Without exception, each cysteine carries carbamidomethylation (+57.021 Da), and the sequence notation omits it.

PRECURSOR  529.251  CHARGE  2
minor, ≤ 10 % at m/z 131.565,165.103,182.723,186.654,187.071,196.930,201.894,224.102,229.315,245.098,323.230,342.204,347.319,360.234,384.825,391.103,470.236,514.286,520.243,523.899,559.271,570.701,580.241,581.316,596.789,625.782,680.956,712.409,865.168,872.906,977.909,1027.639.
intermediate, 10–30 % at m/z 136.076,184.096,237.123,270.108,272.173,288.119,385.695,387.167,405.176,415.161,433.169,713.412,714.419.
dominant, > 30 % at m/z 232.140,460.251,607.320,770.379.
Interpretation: EGTYFK[Succinyl]GR
Match confidence: 99%
Formula: C47H68N12O16; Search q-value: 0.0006; Source protein: Dihydroxy-acid dehydratase, mitochondrial (ILV3, P39522); Observed mass: 1056.487 Da
Marked peaks: immonium Y = 136.08, b2+ = 187.07, y2+ = 232.14, b3-H2O+ = 270.11, b3+ = 288.12, y5++ = 385.70, b4-H2O+ = 433.17, y3+ = 460.25, precursor-H2O++ = 520.24, b5-H2O+ = 580.24, y4+ = 607.32, y5+ = 770.38

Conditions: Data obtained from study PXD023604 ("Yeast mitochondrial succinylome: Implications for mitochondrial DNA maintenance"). Sample origin: Saccharomyces cerevisiae. Recorded for this sample: material: mitochondria (mitoplasts); genotype: wild type; extract: anti-succinyllysine enrichment. Enzyme used for proteolysis: trypsin. MS/MS on LTQ Orbitrap Elite, fragmentation by HCD.